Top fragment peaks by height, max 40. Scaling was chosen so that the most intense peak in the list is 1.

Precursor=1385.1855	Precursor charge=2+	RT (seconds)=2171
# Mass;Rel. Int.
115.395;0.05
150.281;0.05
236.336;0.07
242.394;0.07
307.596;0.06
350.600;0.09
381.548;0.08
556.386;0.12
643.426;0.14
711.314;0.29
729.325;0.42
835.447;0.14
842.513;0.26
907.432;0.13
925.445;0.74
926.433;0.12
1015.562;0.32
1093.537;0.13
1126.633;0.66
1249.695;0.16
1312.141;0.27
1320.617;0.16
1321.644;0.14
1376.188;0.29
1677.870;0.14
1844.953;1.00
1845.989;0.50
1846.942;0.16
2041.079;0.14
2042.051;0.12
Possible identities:
- PSGSSAGGQPVPAGPGESPHGWESPALKK 90%
Formula: C121H185N35O40
Cleavages seen: 8 of 28
Protein: Astacin-like metalloendopeptidase (ASTL, Q6HA08)
Residues: 325-353
Measured neutral mass: 2768.356 Da
Identified fragments: 556.386 y5, 643.426 y6, 711.314 b9-18, 729.325 b9, 907.432 b11-18, 925.445 b11, 1015.562 y9, 1093.537 b13, 1249.695 y11, 1312.141 b28(2+), 1376.188 prec-18(2+), 1844.953 y18, 2041.079 y20

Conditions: Origin (species): Homo sapiens. These are HCD spectra.